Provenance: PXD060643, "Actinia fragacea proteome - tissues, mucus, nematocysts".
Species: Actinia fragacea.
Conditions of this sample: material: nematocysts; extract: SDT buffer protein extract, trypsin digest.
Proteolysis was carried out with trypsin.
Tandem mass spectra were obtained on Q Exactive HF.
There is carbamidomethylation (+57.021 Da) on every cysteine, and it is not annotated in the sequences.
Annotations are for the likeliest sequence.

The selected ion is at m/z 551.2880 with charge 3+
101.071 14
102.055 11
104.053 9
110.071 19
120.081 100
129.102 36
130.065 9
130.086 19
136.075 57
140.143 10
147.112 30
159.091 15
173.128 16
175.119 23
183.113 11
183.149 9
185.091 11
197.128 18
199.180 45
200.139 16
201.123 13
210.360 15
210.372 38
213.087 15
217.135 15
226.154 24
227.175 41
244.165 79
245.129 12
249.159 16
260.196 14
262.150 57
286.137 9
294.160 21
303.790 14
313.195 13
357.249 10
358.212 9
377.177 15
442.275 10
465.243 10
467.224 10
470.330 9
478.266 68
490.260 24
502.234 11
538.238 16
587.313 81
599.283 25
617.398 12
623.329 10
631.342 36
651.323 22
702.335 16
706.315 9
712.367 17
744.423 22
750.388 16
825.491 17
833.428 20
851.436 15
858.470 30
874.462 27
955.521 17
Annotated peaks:
- 175.119: y1
- 262.150: y2
- 377.177: y3
- 490.260: y4
- 587.313: y5
- 294.160: y5^2
- 702.335: y6
- 538.238: b4
- 651.323: b5
- 750.388: b6
- 851.436: b7
- 833.428: b7-H2O
- 623.329: a5
- 465.243: int DHLV
- 110.071: immonium H
- 159.091: immonium W
Interpretation: VWDHLVTVDPLDSR (confidence 99%)
Mods: none
Molecular formula: C74H114N20O23
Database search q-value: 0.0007
Protein match: glycogenin glucosyltransferase (LOC116291870, A0A6P8HJB6)
Location: 59-72
Order not fixed by the main ion series: V1-H4
Probably co-isolated: FPDCILLPK [z=2] - y1 147.112, y2 244.165, b2 245.129, y3 357.249, y4 470.330, y7 858.470, y8 955.521